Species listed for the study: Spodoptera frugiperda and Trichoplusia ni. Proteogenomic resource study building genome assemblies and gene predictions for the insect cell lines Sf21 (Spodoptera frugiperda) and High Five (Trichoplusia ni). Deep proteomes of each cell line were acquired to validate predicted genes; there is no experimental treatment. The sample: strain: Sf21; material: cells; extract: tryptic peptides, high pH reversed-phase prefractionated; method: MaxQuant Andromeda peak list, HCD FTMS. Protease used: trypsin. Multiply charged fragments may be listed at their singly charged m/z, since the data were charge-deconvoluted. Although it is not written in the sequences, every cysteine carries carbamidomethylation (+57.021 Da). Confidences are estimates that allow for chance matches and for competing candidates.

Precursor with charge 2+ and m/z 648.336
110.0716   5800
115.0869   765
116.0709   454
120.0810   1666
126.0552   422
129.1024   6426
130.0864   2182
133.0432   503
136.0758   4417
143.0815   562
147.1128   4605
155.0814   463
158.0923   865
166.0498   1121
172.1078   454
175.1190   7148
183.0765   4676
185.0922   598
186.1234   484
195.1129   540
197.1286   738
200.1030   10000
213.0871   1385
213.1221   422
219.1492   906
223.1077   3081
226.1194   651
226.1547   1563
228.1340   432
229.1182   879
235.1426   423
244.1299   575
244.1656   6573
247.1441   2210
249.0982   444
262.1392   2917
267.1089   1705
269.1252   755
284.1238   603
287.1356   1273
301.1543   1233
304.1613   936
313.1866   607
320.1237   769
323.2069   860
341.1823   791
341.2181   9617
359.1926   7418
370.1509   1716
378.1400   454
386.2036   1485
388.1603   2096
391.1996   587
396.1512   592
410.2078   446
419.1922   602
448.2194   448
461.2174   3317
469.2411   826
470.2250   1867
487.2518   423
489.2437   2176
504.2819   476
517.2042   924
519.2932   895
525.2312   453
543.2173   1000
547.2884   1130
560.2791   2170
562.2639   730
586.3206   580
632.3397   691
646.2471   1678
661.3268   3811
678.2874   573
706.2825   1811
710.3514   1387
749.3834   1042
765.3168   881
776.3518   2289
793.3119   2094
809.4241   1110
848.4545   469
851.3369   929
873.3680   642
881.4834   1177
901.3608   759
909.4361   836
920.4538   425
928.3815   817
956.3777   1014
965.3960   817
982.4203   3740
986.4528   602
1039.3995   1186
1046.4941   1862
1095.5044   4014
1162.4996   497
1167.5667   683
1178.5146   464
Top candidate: KGDFVYVQPDK 0.99
Modified residues: none
Matched intensity: 28%
Backbone bonds with an ion: 10 of 10
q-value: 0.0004
Measured neutral mass: 1294.657 Da
Fragment matches: F immonium = 120.0810, y1-H2O = 129.1024, y1-NH3 = 130.0864, Y immonium = 136.0758, y1 = 147.1128, b2 = 186.1234, y2-H2O = 244.1299, y2 = 262.1392, b3-NH3 = 284.1238, b3 = 301.1543, internal-GDF = 320.1237, y3-H2O = 341.1823, y3 = 359.1926, internal-YVQ = 391.1996, internal-FVY = 410.2078, internal-GDFV = 419.1922, b4 = 448.2194, b8²⁺ = 469.2411, y4-NH3 = 470.2250, y4 = 487.2518, a5 = 519.2932, internal-DFVY = 525.2312, b5 = 547.2884, y5 = 586.3206, b6 = 710.3514, y6 = 749.3834, b7 = 809.4241, y7 = 848.4545, b8-NH3 = 920.4538, y10 = 1167.5667